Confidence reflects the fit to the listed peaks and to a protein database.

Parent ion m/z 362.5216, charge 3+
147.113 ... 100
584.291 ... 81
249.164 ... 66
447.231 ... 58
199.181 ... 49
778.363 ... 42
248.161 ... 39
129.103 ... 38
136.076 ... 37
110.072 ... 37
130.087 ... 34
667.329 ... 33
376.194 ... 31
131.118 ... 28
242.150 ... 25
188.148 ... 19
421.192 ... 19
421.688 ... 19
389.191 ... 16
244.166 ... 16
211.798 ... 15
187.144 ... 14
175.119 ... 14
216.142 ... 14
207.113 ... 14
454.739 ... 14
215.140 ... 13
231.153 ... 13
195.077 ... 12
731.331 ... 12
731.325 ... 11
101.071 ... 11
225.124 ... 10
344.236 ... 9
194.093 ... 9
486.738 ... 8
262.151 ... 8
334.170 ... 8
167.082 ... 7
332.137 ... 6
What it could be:
#1 ILQM(ox)HANSR (98%)
PTMs: oxidation on M4 | Elemental formula: C44H76N16O14S | Calculated monoisotopic mass: 1084.5448 Da | Matched intensity: 37% | Bond coverage: 7 of 8 | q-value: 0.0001 | Protein's organism: Bacillus subtilis | Order taken from the database: L2-Q3
Peak annotations: 101.071 imm. Q; 110.072 imm. H; 175.119 y1; 199.181 a2; 262.151 y2; 376.194 y3; 421.192 y7-H2O 2+; 447.231 y4; 454.739 y8-CH4SO 2+; 486.738 y8 2+; 584.291 y5; 667.329 y6-CH4SO; 731.325 y6

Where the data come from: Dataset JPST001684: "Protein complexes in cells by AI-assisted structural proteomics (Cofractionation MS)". Species sampled: Bacillus subtilis subsp. subtilis str. 168. enzyme=trypsin. MS used: Q Exactive.